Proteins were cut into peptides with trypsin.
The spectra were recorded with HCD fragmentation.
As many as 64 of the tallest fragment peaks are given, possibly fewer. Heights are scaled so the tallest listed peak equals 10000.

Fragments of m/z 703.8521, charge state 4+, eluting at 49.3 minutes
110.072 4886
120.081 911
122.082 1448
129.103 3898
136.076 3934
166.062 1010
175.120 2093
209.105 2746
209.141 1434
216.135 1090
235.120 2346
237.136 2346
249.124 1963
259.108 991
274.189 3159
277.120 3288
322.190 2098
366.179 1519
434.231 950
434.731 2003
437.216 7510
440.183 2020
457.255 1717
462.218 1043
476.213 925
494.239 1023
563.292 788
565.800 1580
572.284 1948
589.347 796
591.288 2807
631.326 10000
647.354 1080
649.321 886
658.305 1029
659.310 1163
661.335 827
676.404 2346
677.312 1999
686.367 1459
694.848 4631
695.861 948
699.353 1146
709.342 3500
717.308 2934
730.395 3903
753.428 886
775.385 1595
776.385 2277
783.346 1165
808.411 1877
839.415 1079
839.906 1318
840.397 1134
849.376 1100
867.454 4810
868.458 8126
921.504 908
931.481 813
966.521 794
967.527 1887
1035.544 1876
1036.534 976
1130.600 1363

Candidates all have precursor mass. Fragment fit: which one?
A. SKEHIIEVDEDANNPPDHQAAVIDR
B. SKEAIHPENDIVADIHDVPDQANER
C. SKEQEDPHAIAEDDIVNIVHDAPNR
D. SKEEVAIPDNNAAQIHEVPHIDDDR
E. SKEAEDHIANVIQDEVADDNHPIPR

The answer is SKEQEDPHAIAEDDIVNIVHDAPNR, option C. b and y ions matched to peaks: 4 for A, 3 for B, 14 for C, 4 for D and 3 for E.

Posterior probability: 0.90
Peak assignments: {"immonium H": 110.072, "y1": 175.120, "b2": 216.135, "internal HAI": 322.190, "y4": 457.255, "b8++": 476.213, "y5": 572.284, "b12-H2O++": 659.310, "y19+++": 699.353, "y6": 709.342, "b6": 717.308, "b14++": 783.346, "y7": 808.411, "y15++": 839.415, "y8": 921.504, "y17++": 931.481, "y9": 1035.544}